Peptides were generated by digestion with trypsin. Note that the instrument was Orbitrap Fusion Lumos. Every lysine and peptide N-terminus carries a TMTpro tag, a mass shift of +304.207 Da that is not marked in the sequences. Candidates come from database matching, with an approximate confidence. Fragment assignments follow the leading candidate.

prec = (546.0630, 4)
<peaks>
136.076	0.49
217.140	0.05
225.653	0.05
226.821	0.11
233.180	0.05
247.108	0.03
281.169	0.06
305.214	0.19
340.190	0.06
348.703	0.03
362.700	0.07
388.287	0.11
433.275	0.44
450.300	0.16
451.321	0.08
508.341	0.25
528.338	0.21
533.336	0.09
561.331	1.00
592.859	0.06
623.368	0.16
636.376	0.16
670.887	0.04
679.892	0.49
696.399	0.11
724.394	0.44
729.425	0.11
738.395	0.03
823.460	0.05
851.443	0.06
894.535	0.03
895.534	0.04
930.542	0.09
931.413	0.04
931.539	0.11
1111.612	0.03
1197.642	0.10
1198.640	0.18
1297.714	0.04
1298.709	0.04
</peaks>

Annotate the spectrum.
y1 (451.321), y2 (508.341), y3 (623.368), y4^2 (528.338), y5^2 (592.859), y6^2 (636.376), y7^2 (679.892), y8^2 (729.425), b1 (433.275), b2 (561.331), b3 (724.394), b4 (823.460), y7-H2O^2 (670.887), a2 (533.336), a3 (696.399), immonium Y (136.076), cleaved tag (305.214)

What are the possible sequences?
QQYVSSEKDGK
Assignment confidence: 99%

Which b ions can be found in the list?
b1, b2, b3 and b4.